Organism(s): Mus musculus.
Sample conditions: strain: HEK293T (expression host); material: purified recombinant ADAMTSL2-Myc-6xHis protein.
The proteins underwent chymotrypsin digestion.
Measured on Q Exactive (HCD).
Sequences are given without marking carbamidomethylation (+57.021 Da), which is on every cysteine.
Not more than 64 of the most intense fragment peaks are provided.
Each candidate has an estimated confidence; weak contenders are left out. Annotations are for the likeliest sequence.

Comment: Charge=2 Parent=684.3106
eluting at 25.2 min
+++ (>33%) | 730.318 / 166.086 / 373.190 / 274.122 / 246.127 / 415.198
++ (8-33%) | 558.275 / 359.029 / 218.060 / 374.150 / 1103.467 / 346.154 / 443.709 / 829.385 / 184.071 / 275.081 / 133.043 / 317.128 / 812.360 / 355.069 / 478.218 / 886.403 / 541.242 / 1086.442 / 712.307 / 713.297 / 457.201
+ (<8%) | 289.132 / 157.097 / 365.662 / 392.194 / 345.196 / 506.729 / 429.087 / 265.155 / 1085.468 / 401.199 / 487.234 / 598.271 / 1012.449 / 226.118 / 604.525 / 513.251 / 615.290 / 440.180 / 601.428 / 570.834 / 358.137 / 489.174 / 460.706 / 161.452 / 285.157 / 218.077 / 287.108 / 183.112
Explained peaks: 166.086 [y1 +F]; 265.155 [y2 +V]; 274.122 [b2 +CL]; 373.190 [b3 +V]; 487.234 [b4 +N]; 558.275 [b5 +A]; 615.290 [b6 +G]; 730.318 [b7 +D]; 829.385 [b8 +V]; 886.403 [b9 +G]; 1103.467 [b11 +CG]; 541.242 [b5-NH3]; 598.271 [b6-NH3]; 712.307 [b7-H2O]; 713.297 [b7-NH3]; 812.360 [b8-NH3]; 1086.442 [b11-NH3]; 133.043 [a1]; 246.127 [a2]; 345.196 [a3]; 157.097 [internal VG]; 218.060 [internal GC]; 275.081 [internal GCG]; 285.157 [internal VNA]; 317.128 [internal VGC]; 358.137 [internal NAGD]; 374.150 [internal VGCG]
Best hit: CLVNAGDVGCGVF (confidence 0.99)
Mods: only the fixed ones; Share of listed intensity explained: 68%; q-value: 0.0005; Protein: Stanniocalcin-2 (Stc2, O88452); Position in protein: 56-68; Protein's organism: Mus musculus; Neutral mass: 1366.607 Da; Order taken from the database: C1-L2, C10-G11